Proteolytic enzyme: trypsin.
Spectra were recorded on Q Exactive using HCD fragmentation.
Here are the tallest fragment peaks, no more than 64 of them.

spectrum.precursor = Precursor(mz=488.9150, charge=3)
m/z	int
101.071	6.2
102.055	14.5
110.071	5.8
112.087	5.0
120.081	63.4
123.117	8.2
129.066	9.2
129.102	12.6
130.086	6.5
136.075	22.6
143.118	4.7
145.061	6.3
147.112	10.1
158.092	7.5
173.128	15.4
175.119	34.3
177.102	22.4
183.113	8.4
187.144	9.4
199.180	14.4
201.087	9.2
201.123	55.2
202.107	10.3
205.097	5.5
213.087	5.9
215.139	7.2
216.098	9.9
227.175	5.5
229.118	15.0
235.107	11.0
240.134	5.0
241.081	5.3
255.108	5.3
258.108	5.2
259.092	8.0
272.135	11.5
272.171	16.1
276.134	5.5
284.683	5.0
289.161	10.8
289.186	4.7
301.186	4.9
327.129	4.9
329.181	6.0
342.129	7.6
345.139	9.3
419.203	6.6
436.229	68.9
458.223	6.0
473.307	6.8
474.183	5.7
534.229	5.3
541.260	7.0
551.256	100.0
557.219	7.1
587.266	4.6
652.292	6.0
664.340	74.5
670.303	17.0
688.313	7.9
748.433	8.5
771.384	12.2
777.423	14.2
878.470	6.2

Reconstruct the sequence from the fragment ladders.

The precursor appears at m/z 488.9150 with charge 3+; its neutral mass is 1463.723 Da.

From the C-terminus, the y series, with water plus one proton (19.018) as its origin:
y1 175.119: +156.101 = R
y2 289.161: +114.042 = N
y3 436.229: +147.068 = F
y4 551.256: +115.027 = D
y5 664.340: +113.084 = L/I
y6 777.423: +113.083 = L/I
y7 878.470: +101.047 = T
Last y -> MH+ (whole peptide): 586.26 = a gap, not read here

b ladder, starting at 1.007 for a proton, read from the N-terminus:
b2 201.123: +200.116 = tentatively L/I + S, or T + V, order unknown
b ion 329.181: +128.058 = tentatively Q, or A + G, order unknown
b ion 458.223: +129.042 = E
b ion 587.266: +129.043 = E
b ion 688.313: +101.047 = T

Together the steps give [200.116 Da][128.058 Da]EETLLDFNR, with each open stretch written as its mass. Read L as L or I.

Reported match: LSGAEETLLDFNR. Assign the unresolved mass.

LS weighs 200.116, for the gap of 200.116.
GA weighs 128.059, for the gap of 128.058.
Calculated mass 1463.726 Da; observed 1463.723 Da.

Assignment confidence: 0.99
Ion assignments:
175.119 → y1
289.161 → y2
436.229 → y3
551.256 → y4
276.134 → y4++
664.340 → y5
777.423 → y6
878.470 → y7
201.123 → b2
329.181 → b4
458.223 → b5
587.266 → b6
688.313 → b7
158.092 → y1-NH3
272.135 → y2-NH3
419.203 → y3-NH3
534.229 → y4-NH3
183.113 → b2-H2O
240.134 → b3-H2O
670.303 → b7-H2O
173.128 → a2
301.186 → a4
101.071 → int GA-CO
129.066 → int GA
145.061 → int SG
187.144 → int TL-CO
199.180 → int LL-CO
201.087 → int AE
215.139 → int TL
216.098 → int SGA
227.175 → int LL
229.118 → int LD
241.081 → int EE-H2O
258.108 → int GAE
259.092 → int EE
345.139 → int SGAE
102.055 → Imm-E
112.087 → Imm-R-NH3
120.081 → Imm-F